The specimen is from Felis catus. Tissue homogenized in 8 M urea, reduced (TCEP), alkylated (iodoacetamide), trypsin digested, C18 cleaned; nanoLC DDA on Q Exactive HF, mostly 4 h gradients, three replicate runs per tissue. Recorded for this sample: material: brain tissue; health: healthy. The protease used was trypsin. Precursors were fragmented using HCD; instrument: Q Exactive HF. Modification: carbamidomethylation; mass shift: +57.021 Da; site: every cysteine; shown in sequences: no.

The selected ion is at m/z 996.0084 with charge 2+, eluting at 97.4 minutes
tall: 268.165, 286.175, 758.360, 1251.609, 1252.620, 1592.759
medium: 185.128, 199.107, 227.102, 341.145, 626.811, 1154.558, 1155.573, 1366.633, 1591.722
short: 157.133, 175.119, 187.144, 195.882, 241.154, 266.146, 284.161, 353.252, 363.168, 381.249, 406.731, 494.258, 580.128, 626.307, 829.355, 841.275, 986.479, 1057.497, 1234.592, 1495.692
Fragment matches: y10 13C 1252.62 | y10 1251.61 | b3-H2O 268.17 | y5 758.36 | b3 286.18 | b2 185.13 | internal PEN 341.15 | internal PE 227.10 | y9 1154.56 | y10++ 13C 626.81 | internal PE-CO 199.11 | y1 175.12 | a2 157.13 | b4-H2O 381.25 | internal PPAID 494.26 | y10-NH3 1234.59 | y10++ 626.31 | y8 1057.50
Interpretation: LATLPENPPAIDWAYYR via the M+1 peak
ID confidence: moderate
Other possibilities: LATLPEN[+0.9840]PPAIDWAYYR - very low
Observed mass: 1990.002 Da (M+1 peak)